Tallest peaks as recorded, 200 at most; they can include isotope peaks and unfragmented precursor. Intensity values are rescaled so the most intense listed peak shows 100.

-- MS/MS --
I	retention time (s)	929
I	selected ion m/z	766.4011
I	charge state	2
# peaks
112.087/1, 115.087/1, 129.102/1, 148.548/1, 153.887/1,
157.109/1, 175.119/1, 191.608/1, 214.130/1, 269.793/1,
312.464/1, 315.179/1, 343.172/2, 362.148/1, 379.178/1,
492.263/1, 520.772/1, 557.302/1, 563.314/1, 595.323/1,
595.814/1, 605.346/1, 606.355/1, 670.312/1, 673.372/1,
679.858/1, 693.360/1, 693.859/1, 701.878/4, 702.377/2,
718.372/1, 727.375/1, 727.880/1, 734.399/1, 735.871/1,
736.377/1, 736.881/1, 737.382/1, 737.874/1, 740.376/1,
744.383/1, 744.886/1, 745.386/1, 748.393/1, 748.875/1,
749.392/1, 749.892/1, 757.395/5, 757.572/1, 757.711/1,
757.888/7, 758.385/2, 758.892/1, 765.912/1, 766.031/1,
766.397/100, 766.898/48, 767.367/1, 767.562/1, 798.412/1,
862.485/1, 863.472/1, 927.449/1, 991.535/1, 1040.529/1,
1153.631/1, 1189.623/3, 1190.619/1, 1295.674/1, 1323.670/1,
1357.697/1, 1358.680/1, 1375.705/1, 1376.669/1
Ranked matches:
  EGRPTEKEILTCR | almost certain, 99%
PTMs: none
Theoretical neutral mass: 1530.7824 Da
Mass error: +3.4 ppm
Explained intensity: 94%
Backbone bonds with an ion: 10 of 12
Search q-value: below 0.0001
From protein: Polyribonucleotide nucleotidyltransferase (pnp, B2UNA9)
Residues: 80-92
Organism: Akkermansia muciniphila
What each peak is:
R-NH3 immonium	112.087
y1-H2O	157.109
y1	175.119
internal GR	214.130
a3	315.179
b3	343.172
y3-NH3	362.148
y3	379.178
y4	492.263
b9^2	520.772
y10^2	595.323
y5	605.346
y5 13C	606.355
b6	670.312
y11^2	673.372
y12-NH3^2	693.360
y12-NH3^2 13C	693.859
y12^2	701.878
y12^2 13C	702.377
y6	734.399
prec-H2O^2	757.395
prec-NH3^2	757.888
prec-NH3^2 13C	758.385
prec-NH3^2 13C2	758.892
prec^2	766.397
prec^2 13C	766.898
b7	798.412
y7	862.485
b8	927.449
y8	991.535
b9	1040.529
b10	1153.631
y10	1189.623
y10 13C	1190.619
b12	1357.697

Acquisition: Source species: Akkermansia muciniphila ATCC BAA-835. The sample: strain: MucT (ATCC BAA-835); material: cells; medium: basal medium; treatment: vehicle control; time: 21 h. Enzyme: trypsin. The fragmentation method was HCD, and the measurements were made on Orbitrap Exploris 480.